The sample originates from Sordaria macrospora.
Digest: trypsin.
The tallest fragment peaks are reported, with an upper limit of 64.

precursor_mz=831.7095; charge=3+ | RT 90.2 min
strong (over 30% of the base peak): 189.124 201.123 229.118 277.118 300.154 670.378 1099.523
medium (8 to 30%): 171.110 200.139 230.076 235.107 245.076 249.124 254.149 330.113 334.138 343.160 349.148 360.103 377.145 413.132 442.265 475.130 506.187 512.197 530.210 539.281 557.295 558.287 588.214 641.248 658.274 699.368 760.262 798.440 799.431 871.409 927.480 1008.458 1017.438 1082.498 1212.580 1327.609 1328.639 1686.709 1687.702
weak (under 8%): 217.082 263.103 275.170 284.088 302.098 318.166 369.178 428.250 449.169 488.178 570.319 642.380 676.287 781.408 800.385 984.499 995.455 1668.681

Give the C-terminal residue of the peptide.
That is leucine or isoleucine (L/I).

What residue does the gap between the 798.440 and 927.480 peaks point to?
Delta = 129.040; match: glutamate (E) (residue mass 129.043).

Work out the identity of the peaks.
y2 at 189.124, internal-AK at 200.139, a2 at 201.123, internal-DE-CO at 217.082, b2 at 229.118, internal-GGD at 230.076, internal-DF-CO at 235.107, internal-DE at 245.076, internal-FE-CO at 249.124, internal-DF at 263.103, internal-FE at 277.118, internal-EGD-H2O at 284.088, b3 at 300.154, internal-EGD at 302.098, y3 at 318.166, internal-FEG at 334.138, internal-DLGG at 343.160, internal-DED at 360.103, internal-GGDF at 377.145, b4 at 428.250, internal-LAKE at 442.265, internal-GDFE at 449.169, internal-DEDD at 475.130, b5-H2O at 539.281, b5 at 557.295, a6 at 642.380, b6 at 670.378, b7-NH3 at 781.408, b7 at 798.440, b8 at 927.480, b9 at 984.499, b10-NH3 at 1082.498, b10 at 1099.523

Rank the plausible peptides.
DLAKEIQEGDLDEDDLGGDFEGI [confident]

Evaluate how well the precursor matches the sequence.
Using the theoretical m/z of 831.7099, one obtains an error of -0.5 ppm.

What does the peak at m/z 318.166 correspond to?
At m/z 318.166: y3, corresponding to the last 3 residues (EGI), charge 1+.

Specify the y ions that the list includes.
y2 and y3.